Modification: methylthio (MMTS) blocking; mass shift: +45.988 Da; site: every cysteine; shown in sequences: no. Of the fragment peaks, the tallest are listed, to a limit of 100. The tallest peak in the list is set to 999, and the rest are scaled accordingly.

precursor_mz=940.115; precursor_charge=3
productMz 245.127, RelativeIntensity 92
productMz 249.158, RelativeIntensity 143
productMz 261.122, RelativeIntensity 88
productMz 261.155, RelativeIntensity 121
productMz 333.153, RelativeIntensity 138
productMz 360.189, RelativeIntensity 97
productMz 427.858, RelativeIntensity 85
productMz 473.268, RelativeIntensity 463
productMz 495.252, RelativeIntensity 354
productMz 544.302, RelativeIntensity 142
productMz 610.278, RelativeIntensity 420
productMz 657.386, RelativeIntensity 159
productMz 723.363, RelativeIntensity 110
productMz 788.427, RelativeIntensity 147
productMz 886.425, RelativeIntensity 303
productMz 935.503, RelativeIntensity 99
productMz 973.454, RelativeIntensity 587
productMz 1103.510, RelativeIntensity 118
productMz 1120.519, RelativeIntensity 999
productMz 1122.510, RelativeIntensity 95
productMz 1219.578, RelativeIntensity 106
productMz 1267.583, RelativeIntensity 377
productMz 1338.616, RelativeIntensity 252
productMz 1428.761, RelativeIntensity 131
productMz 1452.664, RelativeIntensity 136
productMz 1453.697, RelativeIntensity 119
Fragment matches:
a_2: 249.158
y_2: 261.155
FNA internal: 333.153
y_4: 495.252
y_5: 610.278
y_6: 723.363
y_7: 886.425
y_8: 973.454
y_9-NH3: 1103.510
b_9: 1120.519
b_10: 1219.578
y_10: 1267.583
y_11: 1338.616
y_12: 1452.664
Best match: IYKEEVDENVFNAFFSYIDSFNK [secure]
Mods: none; Molecular formula: C132H184N28O41; Protein: tRNA pseudouridine synthase 1 (PUS1, Q12211); Location: 443-465; Organism: Saccharomyces cerevisiae; Observed mass: 2817.323 Da; Order taken from the database: I1-N9, S20-F21, N22-K23

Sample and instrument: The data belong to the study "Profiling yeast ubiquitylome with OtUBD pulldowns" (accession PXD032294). The analysed material came from Saccharomyces cerevisiae. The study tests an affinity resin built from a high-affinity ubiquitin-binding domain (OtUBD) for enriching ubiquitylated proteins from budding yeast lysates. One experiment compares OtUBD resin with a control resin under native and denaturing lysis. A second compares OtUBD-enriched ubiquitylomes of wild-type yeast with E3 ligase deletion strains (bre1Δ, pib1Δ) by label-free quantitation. Enzymatic digestion was performed using trypsin. Instrument | Q Exactive.